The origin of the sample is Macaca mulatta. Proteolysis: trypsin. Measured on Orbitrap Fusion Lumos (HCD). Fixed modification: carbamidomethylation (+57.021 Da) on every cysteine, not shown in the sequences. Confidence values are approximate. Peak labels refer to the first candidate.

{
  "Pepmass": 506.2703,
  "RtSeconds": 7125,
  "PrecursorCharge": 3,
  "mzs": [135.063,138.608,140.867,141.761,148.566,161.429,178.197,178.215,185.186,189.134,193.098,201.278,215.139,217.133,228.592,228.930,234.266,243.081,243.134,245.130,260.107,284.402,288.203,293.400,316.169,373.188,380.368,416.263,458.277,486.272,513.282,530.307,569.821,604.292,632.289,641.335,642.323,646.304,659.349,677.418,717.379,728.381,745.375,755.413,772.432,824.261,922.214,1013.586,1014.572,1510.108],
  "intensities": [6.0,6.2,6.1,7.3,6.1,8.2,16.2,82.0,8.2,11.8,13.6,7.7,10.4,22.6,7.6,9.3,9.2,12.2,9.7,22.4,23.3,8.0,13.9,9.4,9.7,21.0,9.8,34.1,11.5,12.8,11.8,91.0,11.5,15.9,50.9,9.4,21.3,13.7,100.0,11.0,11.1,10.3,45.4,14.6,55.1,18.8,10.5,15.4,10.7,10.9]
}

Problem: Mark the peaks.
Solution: 659.349 (y6+), 530.307 (y5+), 772.432 (y7+), 632.289 (b6+), 745.375 (b7+), 416.263 (y4+), 260.107 (b2+), 217.133 (internal-PF-CO), 245.130 (internal-PF), 642.323 (y6-NH3+), 373.188 (internal-PFAG), 604.292 (a6+), 1013.586 (y10+), 755.413 (y7-NH3+), 288.203 (y2+), 486.272 (internal-PFAGI), 513.282 (y5-NH3+), 189.134 (y1+), 717.379 (a7+), 215.139 (internal-LE-CO), 243.134 (internal-LE), 316.169 (internal-PFA), 641.335 (y6-H2O+)

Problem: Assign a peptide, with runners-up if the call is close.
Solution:
1) VCPFAGILENGAVR(+14.02) - 0.90

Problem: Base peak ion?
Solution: The peak at m/z 659.349 is the ion y6+, which here means the last 6 residues (ENGAVR), charge 1+.